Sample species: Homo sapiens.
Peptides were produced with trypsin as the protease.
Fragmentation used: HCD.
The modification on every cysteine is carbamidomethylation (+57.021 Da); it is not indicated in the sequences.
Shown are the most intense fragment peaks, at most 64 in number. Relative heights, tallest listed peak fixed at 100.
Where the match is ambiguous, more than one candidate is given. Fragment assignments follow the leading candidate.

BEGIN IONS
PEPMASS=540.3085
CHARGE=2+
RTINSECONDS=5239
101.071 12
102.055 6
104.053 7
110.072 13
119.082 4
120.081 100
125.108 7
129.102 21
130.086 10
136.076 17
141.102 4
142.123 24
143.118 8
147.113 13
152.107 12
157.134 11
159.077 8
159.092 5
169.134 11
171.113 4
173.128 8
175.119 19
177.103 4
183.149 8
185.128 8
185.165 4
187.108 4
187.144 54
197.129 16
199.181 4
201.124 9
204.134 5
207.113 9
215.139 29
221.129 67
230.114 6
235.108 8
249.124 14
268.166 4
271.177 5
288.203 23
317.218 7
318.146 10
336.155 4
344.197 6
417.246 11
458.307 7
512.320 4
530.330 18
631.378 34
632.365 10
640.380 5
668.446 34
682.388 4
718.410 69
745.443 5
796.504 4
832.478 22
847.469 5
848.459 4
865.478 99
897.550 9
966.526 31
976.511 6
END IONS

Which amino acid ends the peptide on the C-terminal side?
R, that is, arginine.

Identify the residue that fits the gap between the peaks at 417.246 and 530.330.
That is a gap of 113.084, so it matches leucine or isoleucine (L/I) (residue mass 113.084).

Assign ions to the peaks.
- 175.119: y1
- 288.203: y2
- 417.246: y3
- 530.330: y4
- 631.378: y5
- 718.410: y6
- 865.478: y7
- 966.526: y8
- 215.139: b2
- 271.177: y2-NH3
- 512.320: y4-H2O
- 847.469: y7-H2O
- 848.459: y7-NH3
- 197.129: b2-H2O
- 344.197: b3-H2O
- 187.144: a2
- 207.113: FS-CO internal
- 221.129: TF-CO internal
- 235.108: FS internal
- 249.124: TF internal
- 318.146: TFS-H2O internal
- 336.155: TFS internal
- 102.055: imm E
- 120.081: imm F

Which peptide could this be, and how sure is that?
LTFSTLELR - almost certain, 99%

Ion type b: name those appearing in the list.
b2.

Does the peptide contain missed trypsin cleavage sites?
None present.